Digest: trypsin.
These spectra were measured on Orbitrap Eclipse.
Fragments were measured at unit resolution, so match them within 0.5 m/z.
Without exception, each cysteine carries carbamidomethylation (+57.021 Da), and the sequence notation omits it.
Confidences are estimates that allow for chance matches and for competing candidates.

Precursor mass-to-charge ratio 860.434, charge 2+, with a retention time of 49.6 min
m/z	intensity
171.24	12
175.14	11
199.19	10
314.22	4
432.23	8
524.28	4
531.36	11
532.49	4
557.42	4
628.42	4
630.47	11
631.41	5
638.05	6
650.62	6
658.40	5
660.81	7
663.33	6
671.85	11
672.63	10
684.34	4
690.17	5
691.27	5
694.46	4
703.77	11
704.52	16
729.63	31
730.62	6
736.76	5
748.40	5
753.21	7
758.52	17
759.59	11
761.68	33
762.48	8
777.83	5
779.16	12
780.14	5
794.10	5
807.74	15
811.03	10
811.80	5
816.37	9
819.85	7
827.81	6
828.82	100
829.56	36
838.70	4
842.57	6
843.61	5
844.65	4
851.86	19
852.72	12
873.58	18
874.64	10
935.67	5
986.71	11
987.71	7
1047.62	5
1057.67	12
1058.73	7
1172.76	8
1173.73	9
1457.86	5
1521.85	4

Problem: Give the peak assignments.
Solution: a2 at 171.24, y1 at 175.14, b2 at 199.19, b3 at 314.22, y3 at 432.23, y4 at 531.36, y4 isotope at 532.49, y5 at 630.47, y5 isotope at 631.41, b6 at 663.33, y12^2 at 703.77, y6 at 758.52, y6 isotope at 759.59, y13^2 at 761.68, y14^2 at 811.03, b8-18 at 829.56, y7 at 873.58, y7 isotope at 874.64, y8 at 986.71, y8 isotope at 987.71, y9 at 1057.67, y9 isotope at 1058.73, y10 at 1172.76, y13 at 1521.85

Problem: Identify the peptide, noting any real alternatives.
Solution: {"VVDSM[+15.9949]DALDKVVQER": "very high"}

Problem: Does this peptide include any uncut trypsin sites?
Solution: 1: after K10.

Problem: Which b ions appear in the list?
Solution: b2, b3 and b6.